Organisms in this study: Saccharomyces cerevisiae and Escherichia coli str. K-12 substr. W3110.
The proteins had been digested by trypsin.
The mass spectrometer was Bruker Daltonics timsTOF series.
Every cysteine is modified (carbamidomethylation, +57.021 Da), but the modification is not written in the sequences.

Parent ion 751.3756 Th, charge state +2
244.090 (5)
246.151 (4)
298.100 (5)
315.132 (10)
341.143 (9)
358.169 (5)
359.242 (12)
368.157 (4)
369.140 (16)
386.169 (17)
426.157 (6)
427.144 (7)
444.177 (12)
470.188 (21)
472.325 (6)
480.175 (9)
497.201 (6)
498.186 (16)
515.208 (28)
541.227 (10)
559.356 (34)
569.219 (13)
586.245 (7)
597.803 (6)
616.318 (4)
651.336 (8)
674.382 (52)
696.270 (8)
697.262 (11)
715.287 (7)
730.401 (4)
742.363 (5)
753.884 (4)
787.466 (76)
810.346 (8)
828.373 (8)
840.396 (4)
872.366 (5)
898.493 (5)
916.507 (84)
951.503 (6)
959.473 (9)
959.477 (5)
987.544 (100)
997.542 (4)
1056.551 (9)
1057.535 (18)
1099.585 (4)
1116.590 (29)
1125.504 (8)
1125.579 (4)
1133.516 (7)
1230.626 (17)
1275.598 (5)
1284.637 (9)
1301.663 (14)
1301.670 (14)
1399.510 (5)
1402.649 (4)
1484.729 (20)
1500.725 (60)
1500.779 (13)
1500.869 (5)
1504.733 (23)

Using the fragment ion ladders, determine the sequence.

The uncharged mass of the precursor at m/z 751.3756 (2+) is 1500.737 Da.

y fragments, read from the C-terminus, starting with one water and one proton (19.018):
y(n) 359.242: +340.224 = a gap that this step does not resolve
y(n) 472.325: +113.083 = L/I
y(n) 559.356: +87.031 = S
y(n) 674.382: +115.026 = D
y(n) 787.466: +113.084 = L/I
y(n) 916.507: +129.041 = E
y(n) 987.544: +71.037 = A
y(n) 1116.590: +129.046 = E
y(n) 1230.626: +114.036 = N
y(n) 1301.670: +71.044 = A
Intact peptide (MH+) less the final y ion: 200.07 = tentatively A + E, order unknown

b ladder (N-terminus first), start = proton (1.007):
b(n) 386.169: +385.162 = a gap that this step does not resolve
b(n) 515.208: +129.039 = E
b(n) 586.245: +71.037 = A
b(n) 715.287: +129.042 = E
b(n) 828.373: +113.086 = L/I

Putting the steps together: [200.07]ANEAELDSL[340.224]. This is not a full sequence. Leu and Ile weigh the same, so both are written L.

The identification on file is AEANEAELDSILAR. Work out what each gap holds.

AE weighs 200.080, for the gap of 200.07.
LAR weighs 340.222, for the gap of 340.224.
Its calculated mass is 1500.742 Da, and the precursor gives 1500.737.

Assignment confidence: confident
Fragment ions: y3 359.242, y4 472.325, y5 559.356, y6 674.382, y7 787.466, y8 916.507, y9 987.544, y10 1116.590, y11 1230.626, y12 1301.670, y12^2 651.336, b4 386.169, b5 515.208, b6 586.245, b7 715.287, b8 828.373, y8-H2O 898.493, y12-NH3 1284.637, b4-H2O 368.157, b4-NH3 369.140, b5-H2O 497.201, b5-NH3 498.186, b6-NH3 569.219, b11-H2O 1125.504, a4 358.169, int NE 244.090, int EAN 315.132